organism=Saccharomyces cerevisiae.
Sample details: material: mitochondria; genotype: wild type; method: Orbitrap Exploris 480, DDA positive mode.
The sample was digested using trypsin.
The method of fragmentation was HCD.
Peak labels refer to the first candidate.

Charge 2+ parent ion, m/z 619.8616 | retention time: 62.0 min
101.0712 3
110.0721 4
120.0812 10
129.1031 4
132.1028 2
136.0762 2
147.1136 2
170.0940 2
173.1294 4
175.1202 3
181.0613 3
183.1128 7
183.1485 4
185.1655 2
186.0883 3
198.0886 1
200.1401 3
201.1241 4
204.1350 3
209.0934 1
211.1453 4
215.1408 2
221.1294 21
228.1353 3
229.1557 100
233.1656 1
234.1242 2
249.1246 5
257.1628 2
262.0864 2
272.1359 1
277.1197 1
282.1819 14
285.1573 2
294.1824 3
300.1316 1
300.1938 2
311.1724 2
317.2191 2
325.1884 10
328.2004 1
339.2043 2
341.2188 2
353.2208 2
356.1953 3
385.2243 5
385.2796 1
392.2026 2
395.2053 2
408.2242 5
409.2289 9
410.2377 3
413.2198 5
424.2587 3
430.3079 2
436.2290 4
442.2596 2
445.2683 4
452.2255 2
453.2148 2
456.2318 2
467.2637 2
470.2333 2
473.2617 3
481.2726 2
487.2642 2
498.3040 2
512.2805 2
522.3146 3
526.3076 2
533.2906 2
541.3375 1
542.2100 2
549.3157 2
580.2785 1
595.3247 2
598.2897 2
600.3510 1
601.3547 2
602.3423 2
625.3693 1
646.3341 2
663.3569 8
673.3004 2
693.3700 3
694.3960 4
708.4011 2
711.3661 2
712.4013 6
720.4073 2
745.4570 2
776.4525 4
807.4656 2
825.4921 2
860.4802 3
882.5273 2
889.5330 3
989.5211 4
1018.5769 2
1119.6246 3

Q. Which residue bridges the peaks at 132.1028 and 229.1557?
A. The interval measures 97.0529 and matches proline (P), residue mass 97.0528.

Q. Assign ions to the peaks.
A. 101.0712 (imm Q) | 132.1028 (y1) | 173.1294 (a2) | 183.1128 (b2-H2O) | 186.0883 (internal GAG) | 201.1241 (b2) | 211.1453 (y2-H2O) | 228.1353 (internal GGI) | 229.1557 (y2) | 282.1819 (b3-H2O) | 285.1573 (internal GGGI) | 300.1938 (b3) | 339.2043 (y3-H2O) | 341.2188 (internal VLGA) | 356.1953 (internal GIGQ) | 541.3375 (b6) | 694.3960 (b9-H2O) | 712.4013 (b9) | 825.4921 (b10)

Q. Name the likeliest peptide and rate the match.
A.
1. VTVLGAGGGIGQPL, probability 0.99

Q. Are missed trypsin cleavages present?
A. No site was missed.